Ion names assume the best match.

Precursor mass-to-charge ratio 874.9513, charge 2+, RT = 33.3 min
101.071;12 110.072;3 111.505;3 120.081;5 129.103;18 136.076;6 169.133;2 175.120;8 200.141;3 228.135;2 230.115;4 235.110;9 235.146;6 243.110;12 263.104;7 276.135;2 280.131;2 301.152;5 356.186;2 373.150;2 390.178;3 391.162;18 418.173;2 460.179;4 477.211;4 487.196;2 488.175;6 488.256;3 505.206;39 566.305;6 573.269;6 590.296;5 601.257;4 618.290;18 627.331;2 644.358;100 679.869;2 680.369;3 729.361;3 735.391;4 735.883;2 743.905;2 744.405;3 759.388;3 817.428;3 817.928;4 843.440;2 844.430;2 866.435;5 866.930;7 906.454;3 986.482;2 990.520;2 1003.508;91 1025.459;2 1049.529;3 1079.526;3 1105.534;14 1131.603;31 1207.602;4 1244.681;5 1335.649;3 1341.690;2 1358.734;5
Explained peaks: 644.36 [y5]; 1003.51 [y8]; 505.21 [b4]; 1131.60 [y9]; 618.29 [b5]; 391.16 [b3]; 1105.53 [b9]; 243.11 [int QN]; 101.07 [Q immonium]; 235.11 [a2]; 175.12 [y1]; 263.10 [b2]; 866.93 [parent-NH3^2 iso1]; 566.31 [y9^2]; 488.18 [b4-NH3]; 866.44 [parent-NH3^2]; 590.30 [a5]; 1358.73 [y11]; 120.08 [F immonium]; 1244.68 [y10]; 817.93 [y13^2 iso1]; 477.21 [a4]; 735.39 [y12-NH3^2]; 817.43 [y13^2]; 759.39 [y6]; 390.18 [int FQN]; 200.14 [int NI-CO]; 488.26 [int KPFD]; 906.45 [y7]; 744.41 [y12^2 iso1]; 729.36 [b6-NH3]; 680.37 [y11^2 iso1]; 276.14 [int FQ]; 228.14 [int NI]; 373.15 [b3-H2O]; 743.91 [y12^2]; 627.33 [y5-NH3]; 843.44 [b7]; 986.48 [y8-NH3]; 679.87 [y11^2]; 487.20 [b4-H2O]
Hits:
1. DFQNIKPFDPMQIR - 99%
Modifications: none; Elemental formula: C79H121N21O22S; Monoisotopic mass: 1747.8716 Da; Precursor mass error: +9.4 ppm; Bond coverage: 10 of 13; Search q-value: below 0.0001; Source protein: Periplasmic [NiFe] hydrogenase large subunit (hynA-1, Q72AS0); Organism: Nitratidesulfovibrio vulgaris; Precursor neutral mass: 1747.888 Da; Residues whose order the peaks leave open: P10-I13

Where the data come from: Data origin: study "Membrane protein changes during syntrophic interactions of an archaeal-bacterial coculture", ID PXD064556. Species listed for the study: Nitratidesulfovibrio vulgaris str. Hildenborough and Methanococcus maripaludis S2. Sample conditions: material: whole cells; medium: CCMA medium, anaerobic, 37 °C; time: stationary phase. Digestion protease: trypsin. The instrument in this experiment was Orbitrap Exploris 480; ions were fragmented by HCD.